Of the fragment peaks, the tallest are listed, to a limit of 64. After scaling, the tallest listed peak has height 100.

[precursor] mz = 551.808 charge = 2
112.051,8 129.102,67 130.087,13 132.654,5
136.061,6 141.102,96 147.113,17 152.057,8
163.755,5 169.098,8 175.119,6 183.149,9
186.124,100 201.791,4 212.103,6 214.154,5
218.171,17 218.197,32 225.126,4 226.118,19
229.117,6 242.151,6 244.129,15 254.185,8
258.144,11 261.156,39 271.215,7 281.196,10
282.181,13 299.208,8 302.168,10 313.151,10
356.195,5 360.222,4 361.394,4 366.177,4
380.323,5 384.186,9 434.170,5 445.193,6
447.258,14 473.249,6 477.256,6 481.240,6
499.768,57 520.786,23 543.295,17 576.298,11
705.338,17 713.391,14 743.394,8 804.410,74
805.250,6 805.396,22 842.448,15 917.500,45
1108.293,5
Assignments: 147.113 [y1] | 261.156 [y2] | 360.222 [y3] | 447.258 [y4] | 576.298 [y5] | 705.338 [y6] | 804.410 [y7] | 917.500 [y8] | 186.124 [b1] | 299.208 [b2] | 743.394 [b6] | 129.102 [y1-H2O] | 130.087 [y1-NH3] | 244.129 [y2-NH3] | 281.196 [b2-H2O] | 282.181 [b2-NH3] | 271.215 [a2] | 543.295 [parent-NH3^2] | 229.117 [internal VE] | 445.193 [internal VEES]
Putative peptide: [+57.0215]-KLVEESVNK 85% / K[+57.0215]LVEESVNK 5%
The peaks do not settle the modification site.
Modified residues: carbamidomethylation on the N-terminus
Chemical formula: C47H83N13O17
Intensity explained: 51%
Cleavages seen: 8 of 8
Protein's organism: Homo sapiens
Observed mass: 1101.601 Da

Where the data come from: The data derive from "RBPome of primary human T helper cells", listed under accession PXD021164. The origin of the sample is Homo sapiens. Cleaved with trypsin. Instrument = Q Exactive HF; fragmentation = HCD.